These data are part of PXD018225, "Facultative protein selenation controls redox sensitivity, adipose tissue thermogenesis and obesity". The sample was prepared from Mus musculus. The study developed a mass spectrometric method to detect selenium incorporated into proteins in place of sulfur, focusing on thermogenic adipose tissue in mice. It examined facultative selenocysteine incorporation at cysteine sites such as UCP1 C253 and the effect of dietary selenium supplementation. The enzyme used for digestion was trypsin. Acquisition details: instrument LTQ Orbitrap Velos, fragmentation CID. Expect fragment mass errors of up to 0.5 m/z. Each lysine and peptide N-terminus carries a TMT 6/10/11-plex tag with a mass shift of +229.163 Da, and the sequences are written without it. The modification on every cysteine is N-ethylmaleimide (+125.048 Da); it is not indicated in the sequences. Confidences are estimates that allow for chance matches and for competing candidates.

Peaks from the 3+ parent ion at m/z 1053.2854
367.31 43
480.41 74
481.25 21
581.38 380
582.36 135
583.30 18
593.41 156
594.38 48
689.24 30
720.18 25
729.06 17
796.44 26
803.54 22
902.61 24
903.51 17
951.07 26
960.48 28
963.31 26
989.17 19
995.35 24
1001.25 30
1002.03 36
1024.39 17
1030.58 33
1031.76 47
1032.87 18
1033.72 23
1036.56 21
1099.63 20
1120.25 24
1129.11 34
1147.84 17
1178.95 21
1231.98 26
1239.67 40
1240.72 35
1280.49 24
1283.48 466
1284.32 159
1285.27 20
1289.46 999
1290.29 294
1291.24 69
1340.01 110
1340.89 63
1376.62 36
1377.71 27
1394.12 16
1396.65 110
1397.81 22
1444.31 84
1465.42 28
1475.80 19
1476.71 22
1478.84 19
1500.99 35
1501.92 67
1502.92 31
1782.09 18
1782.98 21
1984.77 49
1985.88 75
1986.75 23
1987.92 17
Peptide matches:
  HLLPLVQCPTLIVHGEKDPLVPR - firm
Modifications: only the fixed ones; Theoretical neutral mass: 3156.8251 Da; Precursor mass error: +2.9 ppm; Explained intensity: 65%; Backbone bonds with an ion: 12 of 22; Protein match: Serine hydrolase BPHL (Bphl, Q8R164); Position in protein: 227-249; Organism: Mus musculus; Residues the ladder does not order: P4-L5, C8-I12, G15-K17, P19-V21, P22-R23
Interpreted peaks:
- 367.31: b1
- 480.41: b2
- 481.25: b2 isotope
- 581.38: y5
- 582.36: y5 isotope
- 593.41: b3
- 594.38: b3 isotope
- 803.54: b5
- 902.61: b6
- 903.51: b6 isotope
- 1030.58: b7
- 1036.56: y7-NH3
- 1231.98: b17(2+)
- 1239.67: y9
- 1283.48: y20(2+)
- 1289.46: b18(2+)
- 1340.01: y21(2+)
- 1376.62: y10
- 1377.71: y10 isotope
- 1396.65: y22(2+)
- 1444.31: b21(2+)
- 1475.80: y11
- 1782.09: b13
- 1782.98: b13 isotope